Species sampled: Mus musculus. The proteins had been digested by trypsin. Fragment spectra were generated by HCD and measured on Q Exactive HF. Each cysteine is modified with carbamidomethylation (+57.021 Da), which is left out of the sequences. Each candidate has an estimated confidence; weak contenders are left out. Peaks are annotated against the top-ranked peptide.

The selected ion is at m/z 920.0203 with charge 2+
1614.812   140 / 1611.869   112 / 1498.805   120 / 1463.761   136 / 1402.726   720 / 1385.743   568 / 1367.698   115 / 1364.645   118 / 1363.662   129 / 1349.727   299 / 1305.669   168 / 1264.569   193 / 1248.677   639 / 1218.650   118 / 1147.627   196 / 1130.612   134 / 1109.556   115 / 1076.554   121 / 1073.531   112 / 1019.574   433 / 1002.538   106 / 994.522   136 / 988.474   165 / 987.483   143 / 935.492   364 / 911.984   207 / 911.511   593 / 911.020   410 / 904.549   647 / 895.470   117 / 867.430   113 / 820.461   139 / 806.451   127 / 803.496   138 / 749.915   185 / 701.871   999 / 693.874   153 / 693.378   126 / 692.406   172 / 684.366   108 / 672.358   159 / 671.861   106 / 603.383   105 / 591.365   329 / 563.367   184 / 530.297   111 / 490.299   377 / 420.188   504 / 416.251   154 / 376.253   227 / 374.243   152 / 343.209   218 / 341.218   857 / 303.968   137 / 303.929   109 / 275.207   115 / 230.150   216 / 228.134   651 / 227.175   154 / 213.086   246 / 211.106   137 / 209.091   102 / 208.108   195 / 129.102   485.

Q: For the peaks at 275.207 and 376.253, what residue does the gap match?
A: The peaks are 101.046 apart, matching threonine (T) with residue mass 101.048.

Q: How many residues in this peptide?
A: Number of residues: 16.

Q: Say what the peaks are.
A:
- 275.207: y2
- 376.253: y3
- 490.299: y4
- 603.383: y5
- 803.496: y7
- 904.549: y8
- 1019.574: y9
- 1147.627: y10
- 1248.677: y11
- 1385.743: y12
- 693.378: y12²⁺
- 1498.805: y13
- 749.915: y13²⁺
- 806.451: y14²⁺
- 228.134: b2
- 341.218: b3
- 591.365: b5
- 692.406: b6
- 820.461: b7
- 935.492: b8
- 1349.727: b12
- 1463.761: b13
- 129.102: y1-H2O
- 1002.538: y9-NH3
- 1130.612: y10-NH3
- 684.366: y12-H2O²⁺
- 211.106: b2-NH3
- 1218.650: b11-H2O
- 563.367: a5
- 911.020: prec-H2O²⁺
- 911.511: prec-NH3²⁺
- 227.175: int. LL
- 230.150: int. TK
- 693.874: y12²⁺ 13C

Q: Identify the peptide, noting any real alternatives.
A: VQLLHTQN(deam)TSLINTKK
Estimated confidence: 0.99

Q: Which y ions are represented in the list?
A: y2, y3, y4, y5, y7, y8, y9, y10, y11, y12, y13 and y14.

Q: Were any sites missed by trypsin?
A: 1: after K15.

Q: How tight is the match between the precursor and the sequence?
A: Taking 920.0204 as the calculated m/z, the error equals -0.1 ppm.